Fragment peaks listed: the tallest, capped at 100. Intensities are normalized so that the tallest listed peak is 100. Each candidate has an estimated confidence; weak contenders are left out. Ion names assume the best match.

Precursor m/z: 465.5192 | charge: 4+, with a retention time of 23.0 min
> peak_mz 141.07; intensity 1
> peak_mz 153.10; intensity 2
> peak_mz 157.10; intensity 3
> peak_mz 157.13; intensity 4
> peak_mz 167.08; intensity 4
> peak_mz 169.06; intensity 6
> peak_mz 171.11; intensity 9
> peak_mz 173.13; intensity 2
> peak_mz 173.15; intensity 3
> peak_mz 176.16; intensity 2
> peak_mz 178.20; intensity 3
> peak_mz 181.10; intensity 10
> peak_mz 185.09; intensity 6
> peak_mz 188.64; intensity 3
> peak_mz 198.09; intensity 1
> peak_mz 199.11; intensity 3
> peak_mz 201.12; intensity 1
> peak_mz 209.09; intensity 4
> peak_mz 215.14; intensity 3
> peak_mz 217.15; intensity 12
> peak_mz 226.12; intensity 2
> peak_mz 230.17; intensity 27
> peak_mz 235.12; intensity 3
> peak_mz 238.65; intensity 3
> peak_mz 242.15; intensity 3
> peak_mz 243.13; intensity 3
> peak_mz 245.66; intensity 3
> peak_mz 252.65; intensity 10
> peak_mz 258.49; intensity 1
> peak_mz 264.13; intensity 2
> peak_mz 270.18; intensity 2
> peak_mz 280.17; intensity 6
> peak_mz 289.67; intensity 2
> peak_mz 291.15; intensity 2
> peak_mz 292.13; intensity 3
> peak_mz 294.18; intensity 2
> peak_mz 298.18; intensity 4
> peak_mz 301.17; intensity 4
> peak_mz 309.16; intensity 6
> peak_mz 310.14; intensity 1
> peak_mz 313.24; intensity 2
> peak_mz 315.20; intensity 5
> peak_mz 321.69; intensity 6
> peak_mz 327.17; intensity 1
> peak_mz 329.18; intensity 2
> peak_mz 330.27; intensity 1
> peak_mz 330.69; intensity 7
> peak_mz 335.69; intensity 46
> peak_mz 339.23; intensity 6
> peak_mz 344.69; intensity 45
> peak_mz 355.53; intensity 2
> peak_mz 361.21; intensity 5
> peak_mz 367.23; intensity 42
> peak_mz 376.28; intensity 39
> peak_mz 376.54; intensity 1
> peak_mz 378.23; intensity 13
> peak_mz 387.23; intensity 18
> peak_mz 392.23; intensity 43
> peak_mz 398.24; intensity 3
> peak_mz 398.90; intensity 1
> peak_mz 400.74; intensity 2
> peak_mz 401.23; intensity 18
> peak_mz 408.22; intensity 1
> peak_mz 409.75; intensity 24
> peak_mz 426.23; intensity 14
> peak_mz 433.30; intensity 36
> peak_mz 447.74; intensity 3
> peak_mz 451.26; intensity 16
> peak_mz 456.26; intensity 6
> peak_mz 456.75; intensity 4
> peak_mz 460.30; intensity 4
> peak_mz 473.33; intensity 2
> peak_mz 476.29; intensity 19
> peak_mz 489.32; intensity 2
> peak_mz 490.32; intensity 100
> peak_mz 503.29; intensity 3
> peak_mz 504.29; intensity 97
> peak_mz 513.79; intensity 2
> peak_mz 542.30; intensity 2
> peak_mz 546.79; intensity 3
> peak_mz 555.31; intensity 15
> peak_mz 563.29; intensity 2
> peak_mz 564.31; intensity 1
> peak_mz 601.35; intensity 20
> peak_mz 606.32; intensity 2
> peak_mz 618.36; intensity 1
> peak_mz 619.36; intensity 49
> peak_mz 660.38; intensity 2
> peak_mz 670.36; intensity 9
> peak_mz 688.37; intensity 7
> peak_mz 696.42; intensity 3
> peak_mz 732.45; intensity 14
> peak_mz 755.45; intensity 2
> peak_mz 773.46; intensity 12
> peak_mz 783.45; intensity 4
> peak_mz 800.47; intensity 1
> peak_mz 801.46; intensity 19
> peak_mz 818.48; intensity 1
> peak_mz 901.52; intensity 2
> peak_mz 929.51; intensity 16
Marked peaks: 376.28 (y1 +K[TMT6plex]) | 188.64 (y1 2+) | 433.30 (y2 +G) | 217.15 (y2 2+) | 490.32 (y3 +G) | 245.66 (y3 2+) | 619.36 (y4 +E) | 732.45 (y5 +L) | 367.23 (b1 +[TMT6plex]-H) | 504.29 (b2 +H) | 252.65 (b2 2+) | 301.17 (b3 2+ +P) | 688.37 (b4 +S) | 344.69 (b4 2+) | 801.46 (b5 +I) | 401.23 (b5 2+) | 929.51 (b6 +Q) | 513.79 (b7 2+ +P) | 564.31 (b8 2+ +T) | 376.54 (b8 3+) | 601.35 (y4-H2O) | 670.36 (b4-H2O) | 335.69 (b4-H2O 2+) | 783.45 (b5-H2O) | 392.23 (b5-H2O 2+) | 456.26 (b6-H2O 2+) | 456.75 (b6-NH3 2+) | 555.31 (b8-H2O 2+) | 339.23 (a1) | 476.29 (a2) | 660.38 (a4) | 773.46 (a5) | 901.52 (a6) | 157.10 (internal-PS-CO) | 167.08 (internal-PS-H2O) | 171.11 (internal-PT-CO) | 173.13 (internal-SI-CO) | 181.10 (internal-PT-H2O) | 185.09 (internal-PS) | 199.11 (internal-PT) | 201.12 (internal-SI) | 215.14 (internal-TL) | 226.12 (internal-QP) | 235.12 (internal-HP) | 242.15 (internal-IQ) | 243.13 (internal-LE) | 280.17 (internal-PSI-H2O) | 298.18 (internal-PSI) | 309.16 (internal-QPT-H2O) | 327.17 (internal-QPT) | 329.18 (internal-SIQ) | 426.23 (internal-PSIQ) | 230.17 (intact tag)
Peptide matches:
- [TMT6plex]-HHPSIQPTLEGGK[TMT6plex] [0.99]
Theoretical neutral mass: 1858.0467 Da
Error: +0.5 ppm
Protein: Electron transfer flavoprotein-ubiquinone oxidoreductase, mitochondrial (Etfdh, Q921G7)
Order not shown by the fragments: none

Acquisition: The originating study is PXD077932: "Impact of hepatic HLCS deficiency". organism=Mus musculus. Sample details: run type: fraction series; material: liver; genotype: Hlcs floxed; time: 24 h fasted; tmt mix: eGFP-injected control and iCre-injected Hlcs liver knockout; fraction: 2. Digestion enzyme: trypsin. Fragmentation by HCD; spectra measured on Orbitrap Fusion Lumos.